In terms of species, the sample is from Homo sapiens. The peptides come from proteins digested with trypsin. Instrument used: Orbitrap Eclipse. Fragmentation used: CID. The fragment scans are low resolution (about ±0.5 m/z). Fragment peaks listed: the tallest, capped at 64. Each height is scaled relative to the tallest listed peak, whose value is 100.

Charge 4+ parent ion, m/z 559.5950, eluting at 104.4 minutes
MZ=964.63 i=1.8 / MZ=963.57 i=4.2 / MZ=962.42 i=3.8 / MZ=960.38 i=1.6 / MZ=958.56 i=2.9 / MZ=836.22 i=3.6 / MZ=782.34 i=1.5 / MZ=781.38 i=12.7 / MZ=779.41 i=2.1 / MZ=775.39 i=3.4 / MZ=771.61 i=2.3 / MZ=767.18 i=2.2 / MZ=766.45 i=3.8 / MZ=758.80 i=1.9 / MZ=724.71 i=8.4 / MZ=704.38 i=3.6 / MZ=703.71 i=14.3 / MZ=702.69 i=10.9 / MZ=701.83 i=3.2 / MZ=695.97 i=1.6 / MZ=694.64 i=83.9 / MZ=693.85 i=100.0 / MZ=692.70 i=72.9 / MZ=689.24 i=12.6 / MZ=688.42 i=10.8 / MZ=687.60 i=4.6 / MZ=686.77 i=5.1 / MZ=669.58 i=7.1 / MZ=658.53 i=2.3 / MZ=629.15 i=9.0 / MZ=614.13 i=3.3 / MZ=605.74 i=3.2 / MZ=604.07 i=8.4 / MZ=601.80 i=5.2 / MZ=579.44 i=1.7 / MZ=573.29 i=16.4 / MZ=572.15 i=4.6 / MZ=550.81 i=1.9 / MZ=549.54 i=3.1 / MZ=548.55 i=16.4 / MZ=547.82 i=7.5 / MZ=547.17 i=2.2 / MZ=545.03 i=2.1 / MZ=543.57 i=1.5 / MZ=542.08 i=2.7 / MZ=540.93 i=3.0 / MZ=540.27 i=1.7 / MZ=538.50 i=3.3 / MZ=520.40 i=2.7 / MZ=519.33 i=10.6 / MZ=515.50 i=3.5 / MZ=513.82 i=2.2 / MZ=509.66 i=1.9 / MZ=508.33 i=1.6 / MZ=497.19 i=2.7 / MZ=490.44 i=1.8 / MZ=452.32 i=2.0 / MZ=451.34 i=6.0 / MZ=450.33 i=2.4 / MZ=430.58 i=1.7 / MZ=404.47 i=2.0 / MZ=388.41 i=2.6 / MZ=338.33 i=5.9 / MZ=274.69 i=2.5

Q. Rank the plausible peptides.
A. (+304.21)-VDRLAGIINFQRPK(+304.21)
Confidence: confident
Close rivals: none close

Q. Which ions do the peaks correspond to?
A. 693.85: b10-H2O++ or b10-NH3++; 548.55: y2; 573.29: y12+++; 781.38: y11++; 689.24: y9++; 702.69: b10++; 519.33: b2; 629.15: b9++; 724.71: y10++; 604.07: y7++; 451.34: y1; 766.45: b11++; 704.38: y3; 549.54: y2 isotope; 520.40: b2 isotope; 404.47: b1; 452.32: y1 isotope

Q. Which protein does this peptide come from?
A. 26S proteasome non-ATPase regulatory subunit 12 (PSMD12, O00232), residues 406 to 419.

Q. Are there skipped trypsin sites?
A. 1; cleavage was missed after R3.

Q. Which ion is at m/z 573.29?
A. Ion: y12+++. m/z: 573.29. Corresponds to the last 12 residues (RLAGIINFQRPK), charge 3+.